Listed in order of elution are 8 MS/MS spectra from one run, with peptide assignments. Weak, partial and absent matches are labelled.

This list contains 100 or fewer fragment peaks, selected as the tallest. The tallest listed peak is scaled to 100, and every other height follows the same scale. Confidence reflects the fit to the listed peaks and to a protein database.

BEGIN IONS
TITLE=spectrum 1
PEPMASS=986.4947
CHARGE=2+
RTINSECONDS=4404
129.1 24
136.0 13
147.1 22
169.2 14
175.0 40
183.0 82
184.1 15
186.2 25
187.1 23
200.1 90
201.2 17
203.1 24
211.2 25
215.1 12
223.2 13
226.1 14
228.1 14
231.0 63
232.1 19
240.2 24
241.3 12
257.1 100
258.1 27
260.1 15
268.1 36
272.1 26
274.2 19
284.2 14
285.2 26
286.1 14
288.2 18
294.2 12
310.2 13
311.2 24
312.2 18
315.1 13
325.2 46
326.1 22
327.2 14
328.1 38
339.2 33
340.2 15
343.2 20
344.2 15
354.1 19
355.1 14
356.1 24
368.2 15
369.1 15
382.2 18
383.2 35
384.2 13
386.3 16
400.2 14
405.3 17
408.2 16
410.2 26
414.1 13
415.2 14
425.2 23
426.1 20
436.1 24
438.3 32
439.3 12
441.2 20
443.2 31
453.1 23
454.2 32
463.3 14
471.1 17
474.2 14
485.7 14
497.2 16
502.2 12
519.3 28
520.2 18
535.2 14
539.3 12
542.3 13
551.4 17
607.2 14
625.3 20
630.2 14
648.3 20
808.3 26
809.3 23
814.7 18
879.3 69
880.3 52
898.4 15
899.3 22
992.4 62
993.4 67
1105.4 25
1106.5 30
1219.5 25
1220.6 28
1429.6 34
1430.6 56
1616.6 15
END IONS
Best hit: AQGVDAPLNIIAC[Carbamidomethyl]ENMVR via the M+1 peak
Assignment confidence: 0.85
Other candidates: AQGVDAPLN[Deamidated]IIAC[Carbamidomethyl]ENMVR - 0.15
The 1 Da shift has two readings: isotope or deamidation.
Residues the ladder does not order: A1-Q2, P7-L8
Peak labels under the best match: 175.0 [y1] | 183.0 [b2-NH3] | 200.1 [b2] | 257.1 [b3] | 274.2 [y2] | 328.1 [a4] | 339.2 [b4-NH3] | 356.1 [b4] | 405.3 [y3] | 443.2 [a5] | 453.1 [b5-H2O] | 454.2 [b5-NH3] | 471.1 [b5] | 502.2 [y4-NH3] | 519.3 [y4] | 542.3 [b6] | 648.3 [y5] | 808.3 [y6] | 879.3 [y7] | 992.4 [y8] | 1105.4 [y9] | 1219.5 [y10] | 1429.6 [y12]

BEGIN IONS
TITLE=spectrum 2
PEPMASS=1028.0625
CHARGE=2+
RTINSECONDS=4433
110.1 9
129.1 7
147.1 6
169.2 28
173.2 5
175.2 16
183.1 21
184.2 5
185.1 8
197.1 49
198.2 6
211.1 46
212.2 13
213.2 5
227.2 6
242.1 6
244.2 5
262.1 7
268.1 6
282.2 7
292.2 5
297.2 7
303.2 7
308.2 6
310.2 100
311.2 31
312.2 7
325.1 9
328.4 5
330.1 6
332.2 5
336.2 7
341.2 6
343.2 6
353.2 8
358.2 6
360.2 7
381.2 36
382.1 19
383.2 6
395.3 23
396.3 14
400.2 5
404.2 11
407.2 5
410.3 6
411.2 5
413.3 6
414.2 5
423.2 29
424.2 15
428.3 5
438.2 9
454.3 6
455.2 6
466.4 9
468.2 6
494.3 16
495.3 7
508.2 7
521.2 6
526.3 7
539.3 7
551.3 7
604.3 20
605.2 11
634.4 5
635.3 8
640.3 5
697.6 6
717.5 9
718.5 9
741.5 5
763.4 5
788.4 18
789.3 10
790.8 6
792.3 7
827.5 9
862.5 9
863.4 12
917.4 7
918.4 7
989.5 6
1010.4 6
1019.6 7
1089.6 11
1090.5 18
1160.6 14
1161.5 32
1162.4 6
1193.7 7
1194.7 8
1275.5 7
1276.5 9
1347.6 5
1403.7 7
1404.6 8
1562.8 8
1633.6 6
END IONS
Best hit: IPVIAGTGAN[Deamidated]ATAEAISLTQR
Assignment confidence: 0.85
Mass error: +4.7 ppm | Residues the ladder does not order: I1-P2, G8-N10, T12-A13, S17-L18
Peak labels: 175.2 [y1] | 183.1 [a2] | 211.1 [b2] | 282.2 [a3] | 292.2 [b3-H2O] | 303.2 [y2] | 310.2 [b3] | 395.3 [a4] | 404.2 [y3] | 423.2 [b4] | 466.4 [a5] | 494.3 [b5] | 495.3 [b5 isotope] | 551.3 [b6] | 604.3 [y5] | 634.4 [b7-H2O] | 717.5 [y6] | 788.4 [y7] | 789.3 [y7 isotope] | 917.4 [y8] | 1089.6 [y10] | 1160.6 [y11] | 1403.7 [y14]

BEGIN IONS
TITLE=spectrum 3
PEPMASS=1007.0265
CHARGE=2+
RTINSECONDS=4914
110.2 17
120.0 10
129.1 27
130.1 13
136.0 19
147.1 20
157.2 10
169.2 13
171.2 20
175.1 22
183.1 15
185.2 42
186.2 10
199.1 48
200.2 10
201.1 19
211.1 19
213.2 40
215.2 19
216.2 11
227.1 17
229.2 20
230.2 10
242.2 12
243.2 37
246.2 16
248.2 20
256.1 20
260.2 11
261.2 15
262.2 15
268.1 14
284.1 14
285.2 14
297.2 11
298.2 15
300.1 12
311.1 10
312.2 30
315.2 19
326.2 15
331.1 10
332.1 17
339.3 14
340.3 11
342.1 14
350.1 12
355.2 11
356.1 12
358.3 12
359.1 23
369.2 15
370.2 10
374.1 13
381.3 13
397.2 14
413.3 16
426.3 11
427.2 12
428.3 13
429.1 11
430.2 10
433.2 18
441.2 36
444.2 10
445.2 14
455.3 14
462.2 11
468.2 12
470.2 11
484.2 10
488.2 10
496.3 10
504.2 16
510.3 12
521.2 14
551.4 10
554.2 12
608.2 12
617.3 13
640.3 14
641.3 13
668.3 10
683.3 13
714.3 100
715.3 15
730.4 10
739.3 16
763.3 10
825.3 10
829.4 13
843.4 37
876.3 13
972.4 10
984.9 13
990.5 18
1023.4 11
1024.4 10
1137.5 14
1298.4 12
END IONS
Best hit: [Delta:H(2)C(2)]-TALELNAHFFPELAGQTK
Assignment confidence: 0.90
Mass error: +0.9 ppm | Residues the ladder does not order: T1-A2, P11-E12, G15-Q16
Peak labels: 110.2 [H immonium] | 120.0 [F immonium] | 129.1 [y1-H2O] | 147.1 [y1] | 199.1 [b2] | 248.2 [y2] | 284.1 [a3] | 312.2 [b3] | 359.1 [y3-NH3] | 413.3 [a4] | 433.2 [y4] | 441.2 [b4] | 504.2 [y5] | 554.2 [b5] | 617.3 [y6] | 640.3 [a6] | 668.3 [b6] | 730.4 [y13^2] | 739.3 [b7] | 843.4 [y8] | 876.3 [b8] | 990.5 [y9] | 1137.5 [y10]

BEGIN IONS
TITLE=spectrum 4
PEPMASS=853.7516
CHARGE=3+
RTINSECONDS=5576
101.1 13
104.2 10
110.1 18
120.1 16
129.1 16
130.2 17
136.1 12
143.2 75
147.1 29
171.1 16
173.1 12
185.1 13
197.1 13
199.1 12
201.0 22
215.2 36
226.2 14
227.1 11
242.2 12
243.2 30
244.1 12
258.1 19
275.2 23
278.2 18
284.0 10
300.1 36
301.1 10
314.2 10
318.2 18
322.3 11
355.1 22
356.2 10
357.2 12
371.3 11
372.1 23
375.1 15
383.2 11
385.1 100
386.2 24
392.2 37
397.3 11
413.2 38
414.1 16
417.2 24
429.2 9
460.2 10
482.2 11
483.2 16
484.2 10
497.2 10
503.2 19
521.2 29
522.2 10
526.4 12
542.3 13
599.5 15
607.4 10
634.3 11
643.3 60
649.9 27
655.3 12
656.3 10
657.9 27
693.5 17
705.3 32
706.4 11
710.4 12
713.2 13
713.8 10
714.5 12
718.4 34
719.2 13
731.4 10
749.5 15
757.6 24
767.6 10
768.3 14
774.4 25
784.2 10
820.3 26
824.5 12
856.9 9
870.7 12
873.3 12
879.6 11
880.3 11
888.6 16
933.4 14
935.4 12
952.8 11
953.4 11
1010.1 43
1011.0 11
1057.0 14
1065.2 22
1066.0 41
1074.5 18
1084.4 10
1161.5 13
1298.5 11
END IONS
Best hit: unknown

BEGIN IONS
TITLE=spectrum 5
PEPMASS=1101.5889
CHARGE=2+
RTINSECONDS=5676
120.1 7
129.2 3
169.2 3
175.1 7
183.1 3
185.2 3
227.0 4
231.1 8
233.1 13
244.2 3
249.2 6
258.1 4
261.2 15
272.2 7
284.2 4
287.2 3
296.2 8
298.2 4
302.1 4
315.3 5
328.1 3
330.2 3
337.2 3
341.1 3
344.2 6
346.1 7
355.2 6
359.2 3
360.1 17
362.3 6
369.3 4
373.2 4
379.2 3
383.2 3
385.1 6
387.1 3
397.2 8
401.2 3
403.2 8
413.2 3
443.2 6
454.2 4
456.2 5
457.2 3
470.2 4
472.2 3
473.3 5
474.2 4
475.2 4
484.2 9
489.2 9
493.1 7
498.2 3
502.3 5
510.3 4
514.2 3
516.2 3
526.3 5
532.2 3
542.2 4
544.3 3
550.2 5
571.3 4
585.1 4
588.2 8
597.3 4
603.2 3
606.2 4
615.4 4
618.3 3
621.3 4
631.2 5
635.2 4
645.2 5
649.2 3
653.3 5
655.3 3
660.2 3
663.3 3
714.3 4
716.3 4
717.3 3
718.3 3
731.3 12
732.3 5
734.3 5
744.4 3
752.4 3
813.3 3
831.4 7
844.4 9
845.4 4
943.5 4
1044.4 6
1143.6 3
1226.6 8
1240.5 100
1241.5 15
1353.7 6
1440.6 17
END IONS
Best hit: IFTEDGVSIPVTVIE[Methyl]VEANR
Assignment confidence: 0.85
Mass error: +2.4 ppm | Residues the ladder does not order: I1-F2, E4-D5, E15-V16, A18-N19
Peak labels: 120.1 [F immonium] | 175.1 [y1] | 233.1 [a2] | 261.2 [b2] | 344.2 [b3-H2O] | 360.1 [y3] | 362.3 [b3] | 472.2 [y4-NH3] | 473.3 [b4-H2O] | 489.2 [y4] | 571.3 [y5-NH3] | 606.2 [b5] | 635.2 [a6] | 645.2 [b6-H2O] | 663.3 [b6] | 714.3 [y6-NH3] | 731.3 [y6] | 732.3 [y6 isotope] | 734.3 [a7] | 744.4 [b7-H2O] | 831.4 [b8-H2O] | 844.4 [y7] | 845.4 [y7 isotope] | 943.5 [y8] | 1044.4 [y9] | 1143.6 [y10] | 1240.5 [y11] | 1353.7 [y12] | 1440.6 [y13]

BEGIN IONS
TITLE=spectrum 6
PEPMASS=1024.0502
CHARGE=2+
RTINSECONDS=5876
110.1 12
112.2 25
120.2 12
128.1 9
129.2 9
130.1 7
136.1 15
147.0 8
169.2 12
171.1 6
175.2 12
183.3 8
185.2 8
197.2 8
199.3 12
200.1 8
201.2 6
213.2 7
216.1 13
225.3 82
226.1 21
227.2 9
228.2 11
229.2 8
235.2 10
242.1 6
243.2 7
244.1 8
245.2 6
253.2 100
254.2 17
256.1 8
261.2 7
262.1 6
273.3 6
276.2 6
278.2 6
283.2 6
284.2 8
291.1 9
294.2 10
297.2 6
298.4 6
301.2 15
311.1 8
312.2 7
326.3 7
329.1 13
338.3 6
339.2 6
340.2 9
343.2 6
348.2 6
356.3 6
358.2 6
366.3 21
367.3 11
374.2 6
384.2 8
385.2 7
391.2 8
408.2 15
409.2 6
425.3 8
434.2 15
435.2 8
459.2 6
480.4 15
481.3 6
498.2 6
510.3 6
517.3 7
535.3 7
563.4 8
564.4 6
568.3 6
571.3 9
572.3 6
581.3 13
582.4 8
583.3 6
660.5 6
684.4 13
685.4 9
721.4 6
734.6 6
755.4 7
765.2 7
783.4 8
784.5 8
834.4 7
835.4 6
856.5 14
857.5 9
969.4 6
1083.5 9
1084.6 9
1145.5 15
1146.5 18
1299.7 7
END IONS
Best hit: [Delta:H(2)C(2)]-ILINTPASQGGIGDLYNFK
Assignment confidence: 0.85
Mass error: +3.5 ppm | Residues the ladder does not order: I1-L2, P6-Q9, G13-D14
Peak labels: 112.2 [a1] | 120.2 [F immonium] | 136.1 [Y immonium] | 147.0 [y1] | 225.3 [a2] | 235.2 [b2-H2O] | 253.2 [b2] | 276.2 [y2-H2O] | 294.2 [y2] | 338.3 [a3] | 348.2 [b3-H2O] | 366.3 [b3] | 391.2 [y3-NH3] | 408.2 [y3] | 409.2 [y3 isotope] | 480.4 [b4] | 481.3 [b4 isotope] | 563.4 [b5-H2O] | 571.3 [y4] | 581.3 [b5] | 660.5 [b6-H2O] | 684.4 [y5] | 721.4 [a7] | 856.5 [y7] | 857.5 [y7 isotope] | 969.4 [y8] | 1083.5 [y10]

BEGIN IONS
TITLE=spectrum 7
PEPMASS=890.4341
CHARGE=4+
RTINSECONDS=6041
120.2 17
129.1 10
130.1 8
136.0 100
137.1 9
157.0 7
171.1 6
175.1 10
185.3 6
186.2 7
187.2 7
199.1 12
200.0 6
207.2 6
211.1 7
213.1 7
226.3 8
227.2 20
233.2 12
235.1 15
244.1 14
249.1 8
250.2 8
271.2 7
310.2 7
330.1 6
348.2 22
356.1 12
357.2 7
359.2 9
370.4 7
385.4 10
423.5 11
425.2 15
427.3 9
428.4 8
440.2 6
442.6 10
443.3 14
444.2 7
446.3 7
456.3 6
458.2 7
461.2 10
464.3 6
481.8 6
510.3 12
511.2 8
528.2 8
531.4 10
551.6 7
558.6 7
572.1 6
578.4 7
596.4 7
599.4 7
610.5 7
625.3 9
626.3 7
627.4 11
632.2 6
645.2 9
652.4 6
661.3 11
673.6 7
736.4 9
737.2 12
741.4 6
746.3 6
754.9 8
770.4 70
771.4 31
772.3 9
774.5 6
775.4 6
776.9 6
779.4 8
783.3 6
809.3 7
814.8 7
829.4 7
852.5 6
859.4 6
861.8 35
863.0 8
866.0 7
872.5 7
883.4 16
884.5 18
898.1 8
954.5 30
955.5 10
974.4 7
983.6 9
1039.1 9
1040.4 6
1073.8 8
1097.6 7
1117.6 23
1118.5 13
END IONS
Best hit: DKNVAVFDTAFHQTM[Oxidation]PEESYLYALPYSLYK via the M+2 peak
Assignment confidence: 0.98
Residues the ladder does not order: D1-K2, N3-A5, D8-A10, F11-M15, P16-E17, S19-L21, P25-Y26, S27-L28, Y29-K30
Peak labels: 120.2 [F immonium] | 129.1 [y1-H2O] | 136.0 [Y immonium] | 227.2 [b2-NH3] | 244.1 [b2] | 310.2 [y2] | 330.1 [a3] | 440.2 [b4-NH3] | 510.3 [y4] | 528.2 [b5] | 531.4 [b10^2] | 599.4 [a6] | 627.4 [b6] | 770.4 [y6] | 771.4 [y6 isotope] | 774.5 [b7] | 861.8 [b15^2] | 883.4 [y7] | 954.5 [y8] | 955.5 [y8 isotope] | 974.4 [b17^2] | 1039.1 [b18^2] | 1117.6 [y9] | 1118.5 [y9 isotope]

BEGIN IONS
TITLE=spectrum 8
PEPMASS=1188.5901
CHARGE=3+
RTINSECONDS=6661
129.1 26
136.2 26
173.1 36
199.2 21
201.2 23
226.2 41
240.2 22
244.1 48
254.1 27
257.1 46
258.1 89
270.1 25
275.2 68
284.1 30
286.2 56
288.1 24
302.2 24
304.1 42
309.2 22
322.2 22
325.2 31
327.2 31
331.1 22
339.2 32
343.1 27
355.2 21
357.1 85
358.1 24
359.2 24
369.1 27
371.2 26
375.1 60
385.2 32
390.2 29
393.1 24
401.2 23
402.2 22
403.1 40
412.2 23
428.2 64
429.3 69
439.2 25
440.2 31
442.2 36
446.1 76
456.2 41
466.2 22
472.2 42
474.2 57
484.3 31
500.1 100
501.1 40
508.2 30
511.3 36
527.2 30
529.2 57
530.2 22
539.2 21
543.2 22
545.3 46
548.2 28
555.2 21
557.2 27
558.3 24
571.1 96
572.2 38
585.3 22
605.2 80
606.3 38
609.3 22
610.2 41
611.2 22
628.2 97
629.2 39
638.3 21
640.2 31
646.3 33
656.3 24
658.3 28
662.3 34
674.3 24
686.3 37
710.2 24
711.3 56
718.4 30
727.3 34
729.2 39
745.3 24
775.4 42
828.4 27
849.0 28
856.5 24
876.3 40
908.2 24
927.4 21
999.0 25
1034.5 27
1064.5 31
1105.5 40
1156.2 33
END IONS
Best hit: YFDETIDGN[Deamidated]SNVTLPVSKQMTASIATDGVYVVK
Assignment confidence: 0.20
Other candidates: YFDETIDGNSN[Deamidated]VTLPVSKQMTASIATDGVYVVK - 0.15; YFDETIDGNSNVTLPVSKQ[Deamidated]MTASIATDGVYVVK - 0.10
Peak labels under the best match: 129.1 [y1-H2O] | 136.2 [Y immonium] | 390.2 [y7^2] | 508.2 [y4] | 527.2 [a4] | 555.2 [b4] | 571.1 [y16^3] | 638.3 [b5-H2O] | 656.3 [b5] | 927.4 [b17^2] | 1064.5 [y10]

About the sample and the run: The sample is from Salmonella phage SPN3US. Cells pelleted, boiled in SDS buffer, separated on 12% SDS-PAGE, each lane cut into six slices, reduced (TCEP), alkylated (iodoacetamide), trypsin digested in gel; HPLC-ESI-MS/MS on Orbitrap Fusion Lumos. The sample: material: cells; medium: M9CA medium with glucose. Digestion: trypsin. Spectra from Orbitrap Fusion Lumos. The fragment scans are low resolution (about ±0.5 m/z).